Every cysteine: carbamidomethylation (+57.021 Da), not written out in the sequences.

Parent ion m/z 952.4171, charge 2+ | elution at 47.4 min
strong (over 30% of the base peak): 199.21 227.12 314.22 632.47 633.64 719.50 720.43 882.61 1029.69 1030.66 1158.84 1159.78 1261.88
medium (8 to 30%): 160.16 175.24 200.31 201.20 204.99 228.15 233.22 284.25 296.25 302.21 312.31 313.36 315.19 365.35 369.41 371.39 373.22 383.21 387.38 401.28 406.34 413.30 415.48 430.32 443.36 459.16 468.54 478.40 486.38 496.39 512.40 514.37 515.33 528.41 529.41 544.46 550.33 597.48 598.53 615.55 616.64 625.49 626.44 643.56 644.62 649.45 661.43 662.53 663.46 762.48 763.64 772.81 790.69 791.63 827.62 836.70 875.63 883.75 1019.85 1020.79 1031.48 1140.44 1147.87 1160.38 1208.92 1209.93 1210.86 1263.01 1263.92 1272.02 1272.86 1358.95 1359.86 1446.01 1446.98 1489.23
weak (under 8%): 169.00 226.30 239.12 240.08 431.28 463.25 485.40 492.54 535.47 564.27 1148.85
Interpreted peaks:
mz,ion
175.24,y1 +R
406.34,y3 +AC
535.47,y4 +E
632.47,y5 +P
719.50,y6 +S
882.61,y7 +Y
1029.69,y8 +F
1158.84,y9 +E
1358.95,y11 +SL
836.70,y14++ +PES
233.22,b2 +MT
875.63,b8
1272.86,b11 +FYS
312.31,b3-H2O
528.41,b5-H2O
615.55,b6-H2O or y5-NH3
633.64,y5 M+1
720.43,y6 M+1
883.75,y7 M+1
1030.66,y8 M+1
1159.78,y9 M+1
1359.86,y11 M+1
Proposed peptide: MTPESSLEFYSPEACR, probability 99%
Modified residues: only the fixed ones
Elemental formula: C81H122N20O29S2
Monoisotopic mass: 1902.8128 Da
Mass error: +3.6 ppm
Intensity explained: 40%
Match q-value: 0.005
From protein: Scavenger receptor class B member 1 (SCARB1, Q8SQC1)
Protein's organism: Sus scrofa
Termini: one end was not made by the enzyme
Stretches of unproven order: M1-T2, P3-S5, S6-L7, A14-C15

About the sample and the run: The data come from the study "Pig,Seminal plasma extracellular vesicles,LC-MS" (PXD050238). The sample is from Sus scrofa domesticus. Experimental condition: strain: Yorkshire; material: seminal plasma extracellular vesicles; extract: ultracentrifugation-isolated vesicles, urea lysis, FASP trypsin digest. Proteolysis: trypsin. Instrument = Orbitrap Fusion; fragmentation = HCD. Expect fragment mass errors of up to 0.5 m/z.